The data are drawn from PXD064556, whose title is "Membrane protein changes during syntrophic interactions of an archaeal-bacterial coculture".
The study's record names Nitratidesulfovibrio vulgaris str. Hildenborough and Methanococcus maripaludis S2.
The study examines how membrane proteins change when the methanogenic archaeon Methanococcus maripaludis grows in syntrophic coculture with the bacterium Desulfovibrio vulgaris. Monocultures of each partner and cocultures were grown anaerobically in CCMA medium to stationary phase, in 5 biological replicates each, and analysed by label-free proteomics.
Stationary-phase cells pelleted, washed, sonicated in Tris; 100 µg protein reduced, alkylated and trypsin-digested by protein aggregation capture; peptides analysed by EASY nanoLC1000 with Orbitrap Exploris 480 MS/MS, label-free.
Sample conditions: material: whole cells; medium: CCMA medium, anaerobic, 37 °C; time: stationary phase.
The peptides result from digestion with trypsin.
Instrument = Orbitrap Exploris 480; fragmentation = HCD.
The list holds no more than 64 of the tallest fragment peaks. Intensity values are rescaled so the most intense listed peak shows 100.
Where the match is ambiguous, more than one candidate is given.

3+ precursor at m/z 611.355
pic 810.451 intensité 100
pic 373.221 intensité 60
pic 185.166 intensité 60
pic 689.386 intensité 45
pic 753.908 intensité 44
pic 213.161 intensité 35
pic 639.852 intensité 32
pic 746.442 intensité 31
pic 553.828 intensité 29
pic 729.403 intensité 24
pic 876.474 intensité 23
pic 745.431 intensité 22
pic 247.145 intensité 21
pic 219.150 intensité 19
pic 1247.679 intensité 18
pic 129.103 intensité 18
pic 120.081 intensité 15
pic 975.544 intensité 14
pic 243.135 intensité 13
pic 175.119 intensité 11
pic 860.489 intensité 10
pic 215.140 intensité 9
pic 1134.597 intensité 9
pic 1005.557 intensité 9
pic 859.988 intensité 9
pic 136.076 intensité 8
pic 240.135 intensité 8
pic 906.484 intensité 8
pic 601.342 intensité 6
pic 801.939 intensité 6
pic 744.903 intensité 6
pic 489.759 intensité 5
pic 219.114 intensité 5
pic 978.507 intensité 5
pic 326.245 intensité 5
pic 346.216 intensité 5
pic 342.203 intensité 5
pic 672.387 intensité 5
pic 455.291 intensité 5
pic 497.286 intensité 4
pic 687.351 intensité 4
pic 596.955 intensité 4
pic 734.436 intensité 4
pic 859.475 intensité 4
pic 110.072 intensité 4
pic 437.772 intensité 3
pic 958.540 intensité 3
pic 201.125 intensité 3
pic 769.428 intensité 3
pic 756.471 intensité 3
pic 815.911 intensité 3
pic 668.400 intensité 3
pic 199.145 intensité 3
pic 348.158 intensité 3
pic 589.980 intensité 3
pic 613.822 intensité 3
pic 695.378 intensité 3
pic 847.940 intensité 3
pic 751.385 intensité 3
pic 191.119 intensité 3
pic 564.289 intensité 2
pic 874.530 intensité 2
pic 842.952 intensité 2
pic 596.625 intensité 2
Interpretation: LVLEVGDIHVLRDPTR - 99%
Modifications: none | Elemental formula: C81H138N24O24 | Theoretical neutral mass: 1831.0316 Da | Bonds covered: 9 of 15 | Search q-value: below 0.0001 | Observed mass: 1831.043 Da
Ions assigned:
110.072 immonium H
175.119 y1
185.166 a2
213.161 b2
215.140 int LE-CO
243.135 int LE
326.245 b3
342.203 int VLE
373.221 y3
455.291 b4
497.286 y8^2
553.828 y9^2
639.852 y11^2
689.386 y12^2
744.903 y13-H2O^2
753.908 y13^2
801.939 y14-NH3^2
810.451 y14^2
859.988 y15^2
860.489 y15^2+i
958.540 b9-H2O
975.544 y8-H2O
Further peaks fit a co-eluting peptide: FVVFGAGQIRQ [z=2] - b2 247.145, b3 346.216, y5 601.342, y7 729.403, y8 876.474